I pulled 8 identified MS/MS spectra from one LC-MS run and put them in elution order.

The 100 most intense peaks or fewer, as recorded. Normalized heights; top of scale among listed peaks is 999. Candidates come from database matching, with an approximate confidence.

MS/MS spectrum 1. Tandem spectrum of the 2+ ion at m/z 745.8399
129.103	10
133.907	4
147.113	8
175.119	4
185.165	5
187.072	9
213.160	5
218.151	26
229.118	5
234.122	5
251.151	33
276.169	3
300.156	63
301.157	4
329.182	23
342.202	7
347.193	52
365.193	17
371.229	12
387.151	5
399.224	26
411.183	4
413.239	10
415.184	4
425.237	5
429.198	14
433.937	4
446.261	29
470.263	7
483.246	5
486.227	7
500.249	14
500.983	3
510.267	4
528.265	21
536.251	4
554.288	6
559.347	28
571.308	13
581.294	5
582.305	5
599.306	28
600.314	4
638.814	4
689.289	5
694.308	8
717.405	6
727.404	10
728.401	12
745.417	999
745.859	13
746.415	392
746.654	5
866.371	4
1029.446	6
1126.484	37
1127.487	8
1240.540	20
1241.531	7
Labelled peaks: 1126.484 y10, 251.151 b2, 1240.540 y11, 365.193 b3, 129.103 y1-H2O, 147.113 y1, 694.308 y6, 1127.487 y10 13C, 1029.446 y9, 689.289 y12(2+), 866.371 y8, 536.251 y4
First choice: LHNPYGDGTSC[+71.0371]QK
Certainty: high, 90%
Protein match: UDP-N-acetylglucosamine 2-epimerase (non-hydrolyzing) (Celly_1355, F0RHE1) | Location: 354-366

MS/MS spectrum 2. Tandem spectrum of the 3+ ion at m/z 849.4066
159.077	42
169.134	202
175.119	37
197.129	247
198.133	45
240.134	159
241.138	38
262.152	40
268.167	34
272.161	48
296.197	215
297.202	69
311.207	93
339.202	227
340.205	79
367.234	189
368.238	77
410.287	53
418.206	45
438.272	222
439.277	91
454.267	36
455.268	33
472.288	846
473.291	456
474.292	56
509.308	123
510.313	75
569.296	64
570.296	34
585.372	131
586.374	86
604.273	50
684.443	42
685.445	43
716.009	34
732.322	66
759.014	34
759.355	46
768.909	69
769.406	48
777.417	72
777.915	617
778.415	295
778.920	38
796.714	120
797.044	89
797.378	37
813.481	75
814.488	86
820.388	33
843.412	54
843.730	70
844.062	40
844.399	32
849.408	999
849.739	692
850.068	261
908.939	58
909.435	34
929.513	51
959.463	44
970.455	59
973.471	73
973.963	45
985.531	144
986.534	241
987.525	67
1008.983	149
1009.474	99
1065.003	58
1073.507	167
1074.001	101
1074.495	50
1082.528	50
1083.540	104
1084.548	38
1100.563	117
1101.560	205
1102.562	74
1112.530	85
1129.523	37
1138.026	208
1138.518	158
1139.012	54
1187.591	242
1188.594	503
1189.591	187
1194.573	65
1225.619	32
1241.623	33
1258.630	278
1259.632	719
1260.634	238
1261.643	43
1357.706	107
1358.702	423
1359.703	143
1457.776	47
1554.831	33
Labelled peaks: 849.408 prec(3+), 849.739 prec(3+) 13C, 850.068 prec(3+) 13C2, 1138.026 y19(2+), 1073.507 y18(2+), 1138.518 y19(2+) 13C, 1008.983 y17(2+), 796.714 y20(3+), 1074.001 y18(2+) 13C, 797.044 y20(3+) 13C, 973.471 y16(2+), 843.730 prec-NH3(3+), 732.322 y6, 1194.573 y20(2+), 1065.003 b19(2+), 908.939 y15(2+), 843.412 prec-H2O(3+), 1139.012 y19(2+) 13C2, 604.273 y5, 1074.495 y18(2+) 13C2, 272.161 b3, 759.355 y19(3+) 13C, 418.206 y3, 959.463 y8, 159.077 b2, 844.062 prec-NH3(3+) 13C, 175.119 y1, 1129.523 y19-NH3(2+), 797.378 y20(3+) 13C2, 909.435 y15(2+) 13C, 759.014 y19(3+), 820.388 y21(3+), 844.399 prec-NH3(3+) 13C2
First choice: SALEEAENARKEMQNLQADNER
Certainty: high, 90%
PTMs: none | Formula: C101H168N34O41S | Precursor error: +6.0 ppm | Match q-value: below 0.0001 | Protein match: ATP synthase subunit b (atpF, F0RHV3) | Location: 48-69 | Residues the ladder does not order: N8-Q14, N15-L16, A18-D19, N20-E21
Apparently also in the isolation window: AAPVVASDGDEVIPLSR, 2+, precursor 848.45. Ions: 240.134 b3, 262.152 y2, 339.202 b4, 438.272 b5, 472.288 y4, 509.308 b6, 585.372 y5, 684.443 y6, 813.481 y7, 985.531 y9, 1100.563 y10, 1187.591 y11, 1258.630 y12, 1357.706 y13

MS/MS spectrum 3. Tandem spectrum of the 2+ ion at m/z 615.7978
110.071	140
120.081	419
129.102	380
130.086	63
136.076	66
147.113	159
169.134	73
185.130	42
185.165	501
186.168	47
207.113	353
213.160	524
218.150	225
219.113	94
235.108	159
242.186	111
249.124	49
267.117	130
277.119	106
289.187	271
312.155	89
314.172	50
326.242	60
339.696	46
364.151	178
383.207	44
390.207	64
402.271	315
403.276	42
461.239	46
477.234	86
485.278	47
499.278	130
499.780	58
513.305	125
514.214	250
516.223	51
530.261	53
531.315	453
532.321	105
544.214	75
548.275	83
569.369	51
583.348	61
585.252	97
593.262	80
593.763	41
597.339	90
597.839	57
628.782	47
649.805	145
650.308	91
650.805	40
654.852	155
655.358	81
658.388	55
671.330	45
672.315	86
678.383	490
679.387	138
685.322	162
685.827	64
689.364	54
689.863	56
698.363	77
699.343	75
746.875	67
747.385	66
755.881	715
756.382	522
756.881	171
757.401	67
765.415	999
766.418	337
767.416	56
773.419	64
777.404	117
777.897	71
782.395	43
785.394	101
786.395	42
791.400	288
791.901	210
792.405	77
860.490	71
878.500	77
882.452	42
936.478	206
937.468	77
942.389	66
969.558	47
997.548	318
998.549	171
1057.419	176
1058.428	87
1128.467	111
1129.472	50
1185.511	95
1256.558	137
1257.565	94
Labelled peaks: 936.478 y7, 267.117 a2, 136.076 imm Y, 773.419 y6, 658.388 y5
First choice: YMYDLLQER
Certainty: high, 90%
PTMs: none | Formula: C55H83N13O17S | Precursor error: +4.9 ppm | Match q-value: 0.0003 | Protein match: Fused isobutyryl-CoA mutase (icmF, F0RHS9) | Location: 82-90 | Residues the ladder does not order: Y1-M2, L5-R9
Apparently also in the isolation window: IVLKDGSFHPVDSDALSFELAAK, 4+, precursor 615.58. Ions: 147.113 y1, 213.160 b2, 218.150 y2, 289.187 y3, 326.242 b3, 402.271 y4, 531.315 y5, 569.369 b5, 678.383 y6, 765.415 y7, 860.490 b8, 878.500 y8, 997.548 b9

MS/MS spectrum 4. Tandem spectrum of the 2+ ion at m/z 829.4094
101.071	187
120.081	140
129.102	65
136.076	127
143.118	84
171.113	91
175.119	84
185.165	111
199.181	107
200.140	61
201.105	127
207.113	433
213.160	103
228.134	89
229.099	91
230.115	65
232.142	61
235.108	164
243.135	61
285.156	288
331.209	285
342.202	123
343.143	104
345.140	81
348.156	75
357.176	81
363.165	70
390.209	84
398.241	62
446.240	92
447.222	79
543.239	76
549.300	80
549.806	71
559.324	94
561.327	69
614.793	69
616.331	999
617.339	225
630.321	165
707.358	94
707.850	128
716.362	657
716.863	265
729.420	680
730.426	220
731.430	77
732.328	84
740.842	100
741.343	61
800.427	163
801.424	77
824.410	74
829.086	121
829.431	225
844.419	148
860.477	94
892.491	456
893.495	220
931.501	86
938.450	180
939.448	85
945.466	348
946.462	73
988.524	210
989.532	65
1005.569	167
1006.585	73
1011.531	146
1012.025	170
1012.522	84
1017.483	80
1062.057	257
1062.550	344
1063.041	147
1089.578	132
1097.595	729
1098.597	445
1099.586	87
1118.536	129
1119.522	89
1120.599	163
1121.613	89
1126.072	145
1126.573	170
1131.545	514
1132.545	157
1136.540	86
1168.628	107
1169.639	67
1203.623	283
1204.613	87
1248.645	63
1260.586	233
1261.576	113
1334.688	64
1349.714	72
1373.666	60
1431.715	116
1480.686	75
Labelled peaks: 1131.545 y10, 945.466 y9, 285.156 b3, 1260.586 y11, 1132.545 y10 13C, 844.419 y8, 171.113 b2, 175.119 y1, 390.209 y4, 143.118 a2, 946.462 y9 13C, 398.241 b4, 232.142 y2, 1373.666 y12
First choice: GINLEWTDIPEGTGR
Certainty: high, 90%
PTMs: none | Formula: C72H112N20O25 | Precursor error: -3.9 ppm | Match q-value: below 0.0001 | Protein match: Ca3427-like PBP 2 domain-containing protein (Celly_2927, F0RC80) | Location: 30-44 | Residues the ladder does not order: G1-I2, D8-E11, G12-T13
Apparently also in the isolation window: VIEFAPSIGLPQETR, 2+, precursor 828.95. Ions: 213.160 b2, 342.202 b3, 630.321 y5, 800.427 y7, 1097.595 y10, 1168.628 y11

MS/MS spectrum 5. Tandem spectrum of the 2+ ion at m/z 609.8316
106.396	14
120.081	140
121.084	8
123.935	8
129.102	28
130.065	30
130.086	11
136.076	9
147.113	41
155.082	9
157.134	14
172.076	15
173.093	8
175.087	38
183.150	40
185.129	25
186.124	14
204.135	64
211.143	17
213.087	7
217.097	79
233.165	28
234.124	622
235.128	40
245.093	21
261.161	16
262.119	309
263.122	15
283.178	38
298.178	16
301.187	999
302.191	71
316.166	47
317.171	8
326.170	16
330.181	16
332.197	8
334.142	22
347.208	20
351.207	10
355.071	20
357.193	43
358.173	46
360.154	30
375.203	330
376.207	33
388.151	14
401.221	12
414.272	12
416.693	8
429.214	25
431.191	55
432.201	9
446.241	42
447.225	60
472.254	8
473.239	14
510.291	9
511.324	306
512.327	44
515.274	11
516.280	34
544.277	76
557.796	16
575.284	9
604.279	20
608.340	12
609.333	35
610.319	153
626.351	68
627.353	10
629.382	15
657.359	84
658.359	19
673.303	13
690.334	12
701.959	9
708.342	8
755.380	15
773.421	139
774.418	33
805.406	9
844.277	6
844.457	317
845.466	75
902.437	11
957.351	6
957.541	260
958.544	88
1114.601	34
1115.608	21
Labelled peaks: 301.187 y3, 234.124 a2, 375.203 b3, 844.457 y8, 262.119 b2, 511.324 y5, 957.541 y9, 120.081 imm F, 773.421 y7, 958.544 y9 13C, 845.466 y8 13C, 302.191 y3 13C, 626.351 y6, 204.135 y2, 447.225 int LAFD, 431.191 int AFDP, 358.173 b3-NH3, 512.327 y5 13C, 357.193 b3-H2O, 446.241 b4, 147.113 y1, 183.150 int PI-CO, 235.128 a2 13C, 283.178 y3-H2O, 774.418 y7 13C, 376.207 b3 13C, 360.154 int FDP, 233.165 int FL-CO, 129.102 y1-H2O, 185.129 int LA, 429.214 b4-NH3, 334.142 int AFD, 245.093 b2-NH3, 347.208 a3, 211.143 int PI, 261.161 int FL, 326.170 int DPI, 263.122 b2 13C, 157.134 int LA-CO, 186.124 y2-H2O, 473.239 int FDPI, 414.272 y4, 130.086 y1-NH3, 627.353 y6 13C, 155.082 int PG, 332.197 int FLA, 708.342 b6, 121.084 imm F 13C, 213.087 int DP
First choice: NFLAFDPIPGK
Certainty: very high, 99%
PTMs: none | Formula: C59H87N13O15 | Precursor error: +3.4 ppm | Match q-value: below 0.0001 | Protein match: Twin-arginine translocation pathway signal (Celly_1668, F0RAT6) | Location: 187-197 | Residues the ladder does not order: N1-F2

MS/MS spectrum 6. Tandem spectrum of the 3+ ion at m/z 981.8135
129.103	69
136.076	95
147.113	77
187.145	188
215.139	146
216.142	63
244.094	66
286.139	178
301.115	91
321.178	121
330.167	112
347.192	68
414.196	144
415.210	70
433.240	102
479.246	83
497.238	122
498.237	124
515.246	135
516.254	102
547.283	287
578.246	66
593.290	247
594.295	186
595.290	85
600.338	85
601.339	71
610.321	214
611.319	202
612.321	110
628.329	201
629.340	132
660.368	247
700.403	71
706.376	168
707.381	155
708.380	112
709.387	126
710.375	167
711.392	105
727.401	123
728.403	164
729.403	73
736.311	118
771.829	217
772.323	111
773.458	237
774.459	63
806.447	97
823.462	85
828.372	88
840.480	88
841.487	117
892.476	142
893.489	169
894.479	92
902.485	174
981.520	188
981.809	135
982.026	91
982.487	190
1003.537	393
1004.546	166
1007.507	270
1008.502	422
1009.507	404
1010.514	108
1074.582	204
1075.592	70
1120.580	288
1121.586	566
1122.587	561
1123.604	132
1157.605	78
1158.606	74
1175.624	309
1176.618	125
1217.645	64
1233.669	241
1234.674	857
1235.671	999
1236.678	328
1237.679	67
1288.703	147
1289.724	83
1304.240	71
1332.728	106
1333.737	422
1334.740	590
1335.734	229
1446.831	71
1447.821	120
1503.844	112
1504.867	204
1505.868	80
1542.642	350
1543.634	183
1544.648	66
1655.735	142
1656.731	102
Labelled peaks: 1003.537 y9, 1542.642 b13, 1175.624 y11, 547.283 y5, 660.368 y6, 773.458 y7, 771.829 b13(2+), 1074.582 y10, 1543.634 b13 13C, 286.139 b3, 902.485 y8, 1004.546 y9 13C, 728.403 y14-NH3(2+), 1288.703 y12, 1655.735 b14, 981.809 prec(3+), 1176.618 y11 13C, 736.311 b12(2+), 1656.731 b14 13C, 433.240 y4, 136.076 imm Y, 828.372 b14(2+), 1157.605 y11-H2O, 147.113 y1, 1158.606 y11-H2O 13C, 1075.592 y10 13C, 129.103 y1-H2O, 578.246 b5, 1544.648 b13 13C2, 774.459 y7 13C
First choice: DGLYEYYLSHDDAILTATELLNNATK
Certainty: very high, 99%
PTMs: none | Formula: C131H199N31O46 | Precursor error: +0.0 ppm | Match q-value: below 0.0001 | Protein match: Carboxyl-terminal protease (Celly_1306, F0RH93) | Location: 511-536 | Residues the ladder does not order: D1-L3, Y4-E5, Y6-D12, N23-T25
Apparently also in the isolation window: TLDQGLVLLDSVINSASSK, 2+, precursor 980.54. Ions: 215.139 b2, 321.178 y3, 330.167 b3, 479.246 y5, 515.246 b5, 593.290 y6, 628.329 b6, 706.376 y7, 727.401 b7, 840.480 b8, 892.476 y9, 1007.507 y10, 1120.580 y11, 1233.669 y12

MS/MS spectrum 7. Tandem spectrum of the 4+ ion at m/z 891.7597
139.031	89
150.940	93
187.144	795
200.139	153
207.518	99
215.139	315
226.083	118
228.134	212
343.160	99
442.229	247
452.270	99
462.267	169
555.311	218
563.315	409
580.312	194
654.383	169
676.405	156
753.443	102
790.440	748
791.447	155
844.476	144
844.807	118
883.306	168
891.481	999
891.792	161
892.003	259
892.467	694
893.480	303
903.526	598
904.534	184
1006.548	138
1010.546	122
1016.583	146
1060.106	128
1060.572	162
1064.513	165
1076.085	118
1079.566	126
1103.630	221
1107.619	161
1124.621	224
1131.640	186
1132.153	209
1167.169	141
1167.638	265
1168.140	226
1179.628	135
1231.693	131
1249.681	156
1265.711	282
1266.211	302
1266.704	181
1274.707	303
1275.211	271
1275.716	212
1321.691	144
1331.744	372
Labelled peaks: 187.144 a2, 790.440 y7, 903.526 y8, 563.315 y5, 215.139 b2, 1274.707 b23(2+), 1266.211 b23-H2O(2+) 13C, 1265.711 b23-H2O(2+), 1275.211 b23(2+) 13C, 1103.630 y10, 228.134 int IN, 1275.716 b23(2+) 13C2, 1131.640 b20(2+), 904.534 y8 13C, 1266.704 b23-H2O(2+) 13C2, 462.267 y4, 676.405 y6, 1249.681 b11, 791.447 y7 13C, 200.139 int IN-CO, 1167.169 b21(2+), 1231.693 y11, 753.443 b13(2+), 452.270 y8(2+)
First choice: TISSVVEEYIKKKPFLQSALAQSIINLTSLSR
Certainty: high, 90%
PTMs: none | Formula: C161H271N41O49 | Precursor error: +3.4 ppm | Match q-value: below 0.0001 | Protein match: Aspartate kinase (Celly_1737, F0RBD9) | Location: 3-34 | Residues the ladder does not order: T1-I2, S3-K11, P14-L20, S29-R32

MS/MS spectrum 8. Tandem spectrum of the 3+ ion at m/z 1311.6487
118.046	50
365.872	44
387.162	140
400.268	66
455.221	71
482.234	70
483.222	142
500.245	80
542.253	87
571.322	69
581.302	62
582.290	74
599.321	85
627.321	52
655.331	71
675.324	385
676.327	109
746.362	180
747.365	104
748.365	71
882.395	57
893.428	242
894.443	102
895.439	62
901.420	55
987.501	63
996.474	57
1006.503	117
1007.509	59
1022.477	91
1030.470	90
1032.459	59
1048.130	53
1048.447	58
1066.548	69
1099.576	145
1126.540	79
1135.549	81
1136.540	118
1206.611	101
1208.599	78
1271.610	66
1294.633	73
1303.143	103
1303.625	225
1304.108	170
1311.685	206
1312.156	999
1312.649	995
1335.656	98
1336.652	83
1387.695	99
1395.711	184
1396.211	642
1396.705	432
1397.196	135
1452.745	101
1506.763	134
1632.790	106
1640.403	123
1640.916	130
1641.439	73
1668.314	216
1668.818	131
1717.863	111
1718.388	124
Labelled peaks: 675.324 y6, 893.428 y8, 1395.711 y24(2+), 746.362 y7, 483.222 b5-NH3, 387.162 b4, 1006.503 y9, 676.327 y6 13C, 747.365 y7 13C, 894.443 y16-NH3(2+), 1206.611 y11, 1387.695 b13, 1335.656 y12, 1030.470 b10, 599.321 b6, 1336.652 y12 13C, 1135.549 y10, 500.245 b5, 1126.540 b11-NH3, 582.290 b6-NH3, 748.365 y7 13C2, 482.234 b5-H2O, 571.322 a6, 581.302 b6-H2O, 1007.509 y9 13C, 882.395 b9-NH3
First choice: NGNTLVADNMIPFEEINKQIWGLEAEIFAPC[+71.0371]AASR
Certainty: high, 90%
Protein match: Glu/Leu/Phe/Val dehydrogenase (Celly_2037, F0RDU8) | Location: 261-295

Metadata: The study covers Cellulophaga lytica and Pseudosulfitobacter pseudonitzschiae. Conditions of this sample: material: cells from agar colonies; medium: RMAR agar (1.2% agar). Cleaved with trypsin. Precursors were fragmented using HCD; instrument: Orbitrap Exploris 480.